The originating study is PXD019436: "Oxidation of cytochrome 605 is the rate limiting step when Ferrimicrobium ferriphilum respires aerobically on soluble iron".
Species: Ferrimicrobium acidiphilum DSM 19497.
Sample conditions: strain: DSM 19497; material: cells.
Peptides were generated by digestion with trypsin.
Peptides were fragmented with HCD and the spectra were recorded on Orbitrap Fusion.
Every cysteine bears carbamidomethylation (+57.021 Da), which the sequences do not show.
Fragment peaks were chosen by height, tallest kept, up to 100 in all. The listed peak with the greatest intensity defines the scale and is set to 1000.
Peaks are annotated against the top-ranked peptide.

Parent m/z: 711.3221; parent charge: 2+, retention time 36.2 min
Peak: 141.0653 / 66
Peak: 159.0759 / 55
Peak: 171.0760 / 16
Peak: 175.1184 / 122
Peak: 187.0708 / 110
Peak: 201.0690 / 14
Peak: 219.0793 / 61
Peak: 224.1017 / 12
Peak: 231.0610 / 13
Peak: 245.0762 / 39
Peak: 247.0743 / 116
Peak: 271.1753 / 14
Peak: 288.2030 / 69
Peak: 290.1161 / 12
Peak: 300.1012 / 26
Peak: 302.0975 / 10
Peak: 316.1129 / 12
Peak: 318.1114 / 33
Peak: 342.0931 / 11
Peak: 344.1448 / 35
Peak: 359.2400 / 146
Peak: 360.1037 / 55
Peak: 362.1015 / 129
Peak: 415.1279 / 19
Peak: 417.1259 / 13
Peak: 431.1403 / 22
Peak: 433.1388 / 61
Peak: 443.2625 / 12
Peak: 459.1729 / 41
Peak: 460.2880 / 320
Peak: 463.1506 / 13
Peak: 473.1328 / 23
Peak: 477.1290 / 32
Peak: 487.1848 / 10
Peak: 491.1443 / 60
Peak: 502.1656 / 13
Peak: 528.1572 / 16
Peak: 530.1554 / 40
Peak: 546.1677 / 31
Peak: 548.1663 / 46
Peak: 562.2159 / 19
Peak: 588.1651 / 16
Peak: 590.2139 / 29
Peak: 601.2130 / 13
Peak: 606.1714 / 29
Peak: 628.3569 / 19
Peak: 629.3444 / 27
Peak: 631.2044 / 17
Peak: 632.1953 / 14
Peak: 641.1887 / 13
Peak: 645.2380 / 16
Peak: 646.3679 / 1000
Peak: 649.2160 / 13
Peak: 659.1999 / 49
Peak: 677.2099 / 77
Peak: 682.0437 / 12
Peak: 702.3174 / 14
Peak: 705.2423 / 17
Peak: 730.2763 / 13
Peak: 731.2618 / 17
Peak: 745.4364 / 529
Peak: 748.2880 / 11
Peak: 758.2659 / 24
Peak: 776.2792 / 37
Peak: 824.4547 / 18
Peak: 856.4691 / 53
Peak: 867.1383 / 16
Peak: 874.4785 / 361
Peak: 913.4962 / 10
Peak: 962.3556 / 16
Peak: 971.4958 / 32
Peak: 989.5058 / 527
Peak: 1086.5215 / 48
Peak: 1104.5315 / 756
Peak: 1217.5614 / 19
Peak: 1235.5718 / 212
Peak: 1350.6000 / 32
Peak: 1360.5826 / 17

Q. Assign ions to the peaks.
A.
a2 159.0759
y1 175.1184
b2 187.0708
DM-28 internal 219.0793
DD internal 231.0610
DE internal 245.0762
DM internal 247.0743
y2-17 271.1753
y2 288.2030
a3 290.1161
b3-18 300.1012
b3 318.1114
DDE-18 internal 342.0931
DEV internal 344.1448
y3 359.2400
DDE internal 360.1037
DMD internal 362.1015
b4-18 415.1279
b4 433.1388
y4-17 443.2625
DDEV internal 459.1729
y4 460.2880
DMDD internal 477.1290
MDDE internal 491.1443
b5-18 530.1554
b5 548.1663
y5-18 628.3569
y5-17 629.3444
y5 646.3679
a6 649.2160
b6-18 659.1999
b6 677.2099
precursor-18^2+ 702.3174
y6 745.4364
b7-18 758.2659
b7 776.2792
y7-18 856.4691
y7 874.4785
b8 962.3556
y8-18 971.4958
y8 989.5058
y9-18 1086.5215
y9 1104.5315
y10-18 1217.5614
y10 1235.5718
y11 1350.6000

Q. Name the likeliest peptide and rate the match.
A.
1) ADMDDEVWTAIR, 99%

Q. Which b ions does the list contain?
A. b2, b3, b4, b5, b6, b7 and b8.